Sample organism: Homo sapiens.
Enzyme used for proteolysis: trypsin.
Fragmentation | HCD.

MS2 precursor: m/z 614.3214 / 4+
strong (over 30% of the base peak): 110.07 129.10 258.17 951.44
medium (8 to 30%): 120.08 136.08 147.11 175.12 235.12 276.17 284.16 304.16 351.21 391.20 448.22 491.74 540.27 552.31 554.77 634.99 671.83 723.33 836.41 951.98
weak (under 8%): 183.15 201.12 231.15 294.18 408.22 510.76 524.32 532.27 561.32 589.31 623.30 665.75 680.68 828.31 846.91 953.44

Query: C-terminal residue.
That is arginine (R).

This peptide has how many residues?
A total of 21 residues.

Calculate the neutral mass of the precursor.
The expression (m/z − 1.00728) × 4 evaluates to 2453.256 Da.

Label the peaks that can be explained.
mz,ion
110.07,imm(H)
136.08,imm(Y)
175.12,y1
201.12,b2
235.12,int HP
258.17,y4++
284.16,b3-H2O
351.21,y6++
448.22,y11+++
524.32,a5
552.31,b5
554.77,y9++
561.32,int PIVNH
623.30,y10++
634.99,y16+++
671.83,y11++
680.68,y17+++
846.91,y14++
951.98,y16++

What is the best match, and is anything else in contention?
LSTLHPIVNHPHYEDADLRAR [secure]

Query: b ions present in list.
b2 and b5.